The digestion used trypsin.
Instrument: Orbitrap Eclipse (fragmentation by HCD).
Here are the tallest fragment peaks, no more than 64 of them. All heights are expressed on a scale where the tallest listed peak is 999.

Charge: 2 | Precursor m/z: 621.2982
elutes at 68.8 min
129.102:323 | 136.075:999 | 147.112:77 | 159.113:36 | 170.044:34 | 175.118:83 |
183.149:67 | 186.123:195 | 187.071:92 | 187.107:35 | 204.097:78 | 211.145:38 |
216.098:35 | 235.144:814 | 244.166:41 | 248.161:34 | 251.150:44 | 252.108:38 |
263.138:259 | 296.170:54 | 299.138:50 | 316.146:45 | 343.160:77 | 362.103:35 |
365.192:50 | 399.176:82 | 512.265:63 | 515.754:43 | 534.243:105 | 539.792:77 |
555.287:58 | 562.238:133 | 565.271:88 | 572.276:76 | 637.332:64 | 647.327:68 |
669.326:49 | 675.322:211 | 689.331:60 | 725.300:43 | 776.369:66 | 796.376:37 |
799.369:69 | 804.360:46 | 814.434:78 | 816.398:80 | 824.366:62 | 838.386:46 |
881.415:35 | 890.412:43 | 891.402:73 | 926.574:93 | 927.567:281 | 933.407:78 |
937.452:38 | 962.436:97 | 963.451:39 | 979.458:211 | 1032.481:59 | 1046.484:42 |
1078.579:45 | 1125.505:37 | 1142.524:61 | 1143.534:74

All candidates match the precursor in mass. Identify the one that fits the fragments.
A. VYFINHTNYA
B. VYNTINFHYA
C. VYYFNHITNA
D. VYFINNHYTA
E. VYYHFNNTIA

The answer is VYYFNHITNA, option C.

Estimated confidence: 99%
Fragment annotation: y2 at 204.097; y5 at 555.287; y6 at 669.326; y7 at 816.398; y8 at 979.458; y9 at 1142.524; b2 at 263.138; b6 at 824.366; b7 at 937.452; y2-NH3 at 187.071; y7-NH3 at 799.369; y8-NH3 at 962.436; y9-NH3 at 1125.505; a2 at 235.144; a6 at 796.376; internal TN at 216.098; internal HI at 251.150; internal NH at 252.108; internal NHI at 365.192; internal FNH at 399.176; internal YFNH at 562.238; immonium Y at 136.075; y9 isotope at 1143.534